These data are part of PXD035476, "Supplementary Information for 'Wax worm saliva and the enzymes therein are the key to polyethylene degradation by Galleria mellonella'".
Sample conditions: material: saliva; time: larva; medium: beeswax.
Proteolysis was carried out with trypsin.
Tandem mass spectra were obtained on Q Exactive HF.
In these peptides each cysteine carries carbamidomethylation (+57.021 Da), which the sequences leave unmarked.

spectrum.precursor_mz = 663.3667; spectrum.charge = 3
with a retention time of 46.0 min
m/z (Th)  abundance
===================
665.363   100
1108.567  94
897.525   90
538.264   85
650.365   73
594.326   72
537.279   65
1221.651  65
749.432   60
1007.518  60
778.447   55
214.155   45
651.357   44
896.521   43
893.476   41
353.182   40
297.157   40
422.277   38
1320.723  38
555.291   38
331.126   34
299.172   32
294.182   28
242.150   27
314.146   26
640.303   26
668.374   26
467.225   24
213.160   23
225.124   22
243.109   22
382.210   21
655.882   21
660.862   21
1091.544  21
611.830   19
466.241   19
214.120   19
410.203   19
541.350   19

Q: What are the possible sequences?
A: QLQNAIVLTNDLAGDKFK
Match probability: 99%

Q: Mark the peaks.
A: 294.182 -> y2, 422.277 -> y3, 594.326 -> y5, 665.363 -> y6, 778.447 -> y7, 893.476 -> y8, 1007.518 -> y9, 1108.567 -> y10, 1221.651 -> y11, 1320.723 -> y12, 660.862 -> y12++, 242.150 -> b2, 555.291 -> b5, 668.374 -> b6, 1091.544 -> y10-NH3, 225.124 -> b2-NH3, 353.182 -> b3-NH3, 466.241 -> b4-H2O, 467.225 -> b4-NH3, 537.279 -> b5-H2O, 538.264 -> b5-NH3, 650.365 -> b6-H2O, 749.432 -> b7-H2O, 214.155 -> a2, 213.160 -> int IV, 243.109 -> int QN, 299.172 -> int NAI, 314.146 -> int QNA, 331.126 -> int TND

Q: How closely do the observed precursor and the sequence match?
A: Since the calculated m/z is 663.3652, the error works out to +2.2 ppm.

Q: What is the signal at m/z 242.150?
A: The identity of the m/z 242.150 peak is b2: the first 2 residues (QL), charge 1+.